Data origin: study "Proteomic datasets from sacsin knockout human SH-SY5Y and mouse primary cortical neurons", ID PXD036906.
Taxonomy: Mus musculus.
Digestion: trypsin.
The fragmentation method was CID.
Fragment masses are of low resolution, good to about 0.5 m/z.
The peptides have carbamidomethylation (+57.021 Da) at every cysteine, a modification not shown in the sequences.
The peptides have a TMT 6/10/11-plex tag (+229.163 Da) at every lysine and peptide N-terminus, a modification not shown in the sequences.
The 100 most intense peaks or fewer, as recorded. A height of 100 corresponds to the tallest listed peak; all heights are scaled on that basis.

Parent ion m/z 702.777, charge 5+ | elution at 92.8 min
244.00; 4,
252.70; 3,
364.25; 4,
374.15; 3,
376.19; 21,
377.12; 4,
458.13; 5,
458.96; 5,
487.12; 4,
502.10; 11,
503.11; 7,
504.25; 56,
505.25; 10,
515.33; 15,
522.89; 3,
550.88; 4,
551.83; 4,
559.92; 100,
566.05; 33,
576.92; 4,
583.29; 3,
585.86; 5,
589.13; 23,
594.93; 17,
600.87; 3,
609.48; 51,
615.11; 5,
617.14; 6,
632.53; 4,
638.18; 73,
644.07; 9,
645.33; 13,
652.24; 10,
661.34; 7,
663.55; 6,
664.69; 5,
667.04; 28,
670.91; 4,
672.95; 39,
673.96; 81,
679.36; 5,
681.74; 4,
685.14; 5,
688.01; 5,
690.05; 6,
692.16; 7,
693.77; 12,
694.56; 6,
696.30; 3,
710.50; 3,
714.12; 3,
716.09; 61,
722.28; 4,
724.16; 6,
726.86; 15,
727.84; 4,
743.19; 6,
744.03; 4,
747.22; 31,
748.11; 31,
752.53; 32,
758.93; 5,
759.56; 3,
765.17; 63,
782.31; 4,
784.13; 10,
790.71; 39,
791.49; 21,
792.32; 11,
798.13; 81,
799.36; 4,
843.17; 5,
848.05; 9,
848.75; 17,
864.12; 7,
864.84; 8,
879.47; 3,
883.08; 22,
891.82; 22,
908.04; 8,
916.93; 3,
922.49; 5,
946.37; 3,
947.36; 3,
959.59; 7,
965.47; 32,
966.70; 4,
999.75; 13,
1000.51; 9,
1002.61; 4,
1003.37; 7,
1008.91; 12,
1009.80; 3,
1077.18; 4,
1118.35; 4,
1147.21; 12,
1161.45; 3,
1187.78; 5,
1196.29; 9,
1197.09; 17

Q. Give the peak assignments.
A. 376.19 = y1, 504.25 = y2, 559.92 = y7++, 609.48 = y8++, 673.96 = y9++, 790.71 = y11++, 864.84 = y12++, 908.04 = y13++, 515.33 = b5++, 645.33 = b7++, 726.86 = b8++, 784.13 = b9++, 848.75 = b10++, 891.82 = b11++, 965.47 = b12++, 1008.91 = b13++, 1147.21 = b15++, 1197.09 = b16++, 883.08 = b11-H2O++, 377.12 = y1 isotope, 505.25 = y2 isotope

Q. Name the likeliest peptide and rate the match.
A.
* KNTLNPYYNESFSFEVPFEQIQK: 99%

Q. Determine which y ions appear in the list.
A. y1, y2, y7, y8, y9, y11, y12 and y13.

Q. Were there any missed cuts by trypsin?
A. 1 left uncut: after K1.

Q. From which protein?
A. Synaptotagmin-1 (Syt1, P46096), residues 332 to 354.

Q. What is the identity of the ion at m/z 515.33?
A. For m/z 515.33, the assignment is b5++: the first 5 residues (KNTLN), charge 2+.